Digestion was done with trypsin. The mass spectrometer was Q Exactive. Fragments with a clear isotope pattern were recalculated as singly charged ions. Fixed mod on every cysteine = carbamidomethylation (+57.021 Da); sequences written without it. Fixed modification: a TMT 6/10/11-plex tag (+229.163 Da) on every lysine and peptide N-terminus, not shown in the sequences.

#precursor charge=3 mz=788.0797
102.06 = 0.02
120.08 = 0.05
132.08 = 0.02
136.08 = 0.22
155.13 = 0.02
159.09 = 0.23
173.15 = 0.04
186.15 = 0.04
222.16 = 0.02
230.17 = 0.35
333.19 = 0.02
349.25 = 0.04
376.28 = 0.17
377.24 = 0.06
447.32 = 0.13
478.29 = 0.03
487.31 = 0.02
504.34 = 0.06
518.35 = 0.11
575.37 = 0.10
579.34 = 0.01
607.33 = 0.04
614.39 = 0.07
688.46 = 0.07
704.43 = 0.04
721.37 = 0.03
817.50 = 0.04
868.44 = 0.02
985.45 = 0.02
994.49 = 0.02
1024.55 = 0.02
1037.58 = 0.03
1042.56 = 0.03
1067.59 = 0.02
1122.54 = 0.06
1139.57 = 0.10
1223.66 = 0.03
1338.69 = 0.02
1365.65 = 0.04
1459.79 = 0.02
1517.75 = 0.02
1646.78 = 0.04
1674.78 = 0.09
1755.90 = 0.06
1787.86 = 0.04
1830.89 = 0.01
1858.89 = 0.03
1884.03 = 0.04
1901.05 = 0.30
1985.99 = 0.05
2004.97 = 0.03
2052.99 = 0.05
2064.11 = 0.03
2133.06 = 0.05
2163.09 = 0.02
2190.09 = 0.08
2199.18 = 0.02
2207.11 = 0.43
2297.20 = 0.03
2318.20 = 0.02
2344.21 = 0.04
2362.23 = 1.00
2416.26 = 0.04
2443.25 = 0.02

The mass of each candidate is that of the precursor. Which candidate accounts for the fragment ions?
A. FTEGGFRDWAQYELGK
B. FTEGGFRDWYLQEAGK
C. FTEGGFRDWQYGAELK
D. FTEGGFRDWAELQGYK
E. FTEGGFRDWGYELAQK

Answer: E
Matches (b and y ions) = 13 for A, 15 for B, 13 for C, 13 for D and 20 for E.

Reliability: 99%
Peak identities: 102.06 (imm E), 120.08 (imm F), 136.08 (imm Y), 159.09 (imm W), 230.17 (cleaved tag), 349.25 (a1), 376.28 (y1), 377.24 (b1), 478.29 (b2), 487.31 (y2-NH3), 504.34 (y2), 575.37 (y3), 579.34 (a3), 607.33 (b3), 688.46 (y4), 721.37 (b5), 817.50 (y5), 868.44 (b6), 1024.55 (b7), 1037.58 (y7), 1122.54 (b8-NH3), 1139.57 (b8), 1223.66 (y8), 1338.69 (y9), 1365.65 (b10-NH3), 1646.78 (a12), 1674.78 (b12), 1755.90 (y13), 1787.86 (b13), 1858.89 (b14), 1985.99 (y15), 2362.23 (p)